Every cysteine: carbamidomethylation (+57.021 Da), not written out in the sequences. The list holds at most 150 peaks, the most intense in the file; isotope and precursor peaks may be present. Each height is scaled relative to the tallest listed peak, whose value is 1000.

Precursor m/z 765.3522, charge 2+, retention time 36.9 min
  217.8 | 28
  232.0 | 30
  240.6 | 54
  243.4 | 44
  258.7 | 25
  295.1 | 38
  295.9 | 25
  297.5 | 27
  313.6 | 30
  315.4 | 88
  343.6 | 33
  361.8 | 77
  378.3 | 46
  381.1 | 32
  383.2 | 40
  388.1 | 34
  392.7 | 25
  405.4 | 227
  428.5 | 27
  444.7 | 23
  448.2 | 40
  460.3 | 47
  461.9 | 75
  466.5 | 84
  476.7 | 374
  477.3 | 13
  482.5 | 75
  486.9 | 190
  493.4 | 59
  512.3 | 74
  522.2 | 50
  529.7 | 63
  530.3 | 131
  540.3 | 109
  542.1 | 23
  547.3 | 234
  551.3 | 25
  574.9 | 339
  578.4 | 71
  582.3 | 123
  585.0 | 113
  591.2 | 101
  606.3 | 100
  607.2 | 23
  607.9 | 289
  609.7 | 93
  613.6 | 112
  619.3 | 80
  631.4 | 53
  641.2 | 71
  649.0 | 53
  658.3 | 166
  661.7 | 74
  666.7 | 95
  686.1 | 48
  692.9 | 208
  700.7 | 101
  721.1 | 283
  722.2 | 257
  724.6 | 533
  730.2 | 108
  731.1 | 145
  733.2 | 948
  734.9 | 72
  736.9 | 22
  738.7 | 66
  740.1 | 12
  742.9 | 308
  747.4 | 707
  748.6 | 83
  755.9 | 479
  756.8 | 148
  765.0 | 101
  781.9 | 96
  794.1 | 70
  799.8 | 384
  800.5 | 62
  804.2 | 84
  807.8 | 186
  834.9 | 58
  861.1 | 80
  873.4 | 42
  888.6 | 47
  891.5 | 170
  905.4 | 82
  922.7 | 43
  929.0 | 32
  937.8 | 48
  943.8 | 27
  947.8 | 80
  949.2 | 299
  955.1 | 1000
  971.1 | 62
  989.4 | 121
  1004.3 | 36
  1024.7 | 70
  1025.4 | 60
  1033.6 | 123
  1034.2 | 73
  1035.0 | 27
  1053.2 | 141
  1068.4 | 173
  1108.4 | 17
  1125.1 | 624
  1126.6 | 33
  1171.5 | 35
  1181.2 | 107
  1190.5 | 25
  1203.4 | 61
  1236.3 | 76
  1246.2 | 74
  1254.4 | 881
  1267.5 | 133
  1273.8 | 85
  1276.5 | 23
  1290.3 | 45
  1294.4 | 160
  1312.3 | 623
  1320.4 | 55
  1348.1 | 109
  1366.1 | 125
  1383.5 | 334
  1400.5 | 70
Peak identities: 217.8: y2; 461.9: b4; 574.9: b5; 607.9: y5; 721.1: y6; 755.9: prec-H2O²⁺; 955.1: y8; 1053.2: b9; 1068.4: y9; 1108.4: y10-NH3; 1125.1: y10; 1181.2: b10; 1236.3: y11-H2O; 1254.4: y11; 1294.4: b11-H2O; 1312.3: b11; 1383.5: b12
Suggested sequence: M[+15.9949]QEGIM[+15.9949]SLMQMAK
Reliability: 0.99
Also possible: none found
Modified residues: oxidation on M1 and oxidation on M6 | Monoisotopic mass: 1528.6758 Da | Cleavages seen: 10 of 12 | Source protein: Acetyl-coenzyme A carboxylase carboxyl transferase subunit beta (accD, A0A2T5IKG7) | Protein positions: 171-183

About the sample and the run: In terms of species, the sample is from Trichococcus patagoniensis. The sample: strain: DSM 18806T; material: cells; treatment: growth at 30 °C; extract: French press lysate, in-gel tryptic digest; fraction: gel slice c. Protein digestion was performed with trypsin. Spectra were recorded on LTQ Orbitrap using CID fragmentation. Fragment masses are of low resolution, good to about 0.5 m/z.